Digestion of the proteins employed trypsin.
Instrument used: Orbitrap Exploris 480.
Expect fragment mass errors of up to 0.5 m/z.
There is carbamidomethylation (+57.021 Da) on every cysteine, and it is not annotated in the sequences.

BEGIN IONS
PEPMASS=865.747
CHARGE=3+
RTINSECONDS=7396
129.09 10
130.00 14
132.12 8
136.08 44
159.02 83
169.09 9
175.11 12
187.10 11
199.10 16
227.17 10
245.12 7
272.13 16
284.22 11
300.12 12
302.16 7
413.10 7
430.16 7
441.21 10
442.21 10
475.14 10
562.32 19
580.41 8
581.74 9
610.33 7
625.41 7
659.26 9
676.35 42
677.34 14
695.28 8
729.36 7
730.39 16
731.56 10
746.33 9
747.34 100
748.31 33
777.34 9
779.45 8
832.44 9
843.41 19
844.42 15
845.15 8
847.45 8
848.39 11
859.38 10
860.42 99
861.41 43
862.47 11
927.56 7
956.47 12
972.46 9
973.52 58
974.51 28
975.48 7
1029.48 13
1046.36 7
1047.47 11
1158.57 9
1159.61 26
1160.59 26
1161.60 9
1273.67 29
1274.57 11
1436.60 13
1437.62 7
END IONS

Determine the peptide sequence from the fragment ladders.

The neutral mass calculated from the precursor m/z 865.747 and charge 3+ is 2594.219 Da.

Reading from the C-terminal end, the y series starts at water plus a proton (19.018):
y1 175.11: +156.09 = R
y3 475.14: +300.03 = a gap, perhaps H + Y, or N + W
y4 562.32: +87.18 = S
y5 676.35: +114.03 = N
y6 747.34: +70.99 = A
y7 860.42: +113.08 = L/I
y8 973.52: +113.10 = L/I
y9 1159.61: +186.09 = W
How far from the last y ion to MH+? 1435.62 = an unread stretch

b series from the N-terminal end, starting value H+ (1.007):
b2 227.17: +226.16 = a gap, perhaps E + P, or L/I + L/I
b3 284.22: +57.05 = G
b 972.46: +688.24 = an unread stretch
b 1029.48: +57.02 = G
b 1158.57: +129.09 = E
b 1273.67: +115.10 = D
b 1436.60: +162.93 = Y

Combined: <226.16>G<688.24>GEDYWLLANS<300.03>R. These steps give only the mass of each gap. L is written for L/I.

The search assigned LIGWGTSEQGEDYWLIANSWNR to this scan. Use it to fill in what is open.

The gap of 226.16 is LI, calculated 226.168.
The gap of 688.24 is WGTSEQ, calculated 688.282.
The gap of 300.03 is WN, calculated 300.122.
The peptide's calculated mass is 2594.219 Da.

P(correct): 99%
Explained peaks:
mz,ion
136.08,Y immonium
159.02,W immonium
175.11,y1
199.10,a2
227.17,b2
272.13,y2-NH3
284.22,b3
475.14,y3
562.32,y4
610.33,b6-H2O
659.26,y5-NH3
676.35,y5
677.34,y5 iso1
729.36,y6-H2O
730.39,y6-NH3
747.34,y6
748.31,y6 iso1
843.41,y7-NH3
859.38,b15-H2O++
860.42,y7
861.41,y7 iso1
956.47,y8-NH3
972.46,b9
973.52,y8
974.51,y8 iso1
1029.48,b10
1158.57,b11
1159.61,y9
1273.67,b12
1274.57,b12 iso1
1436.60,b13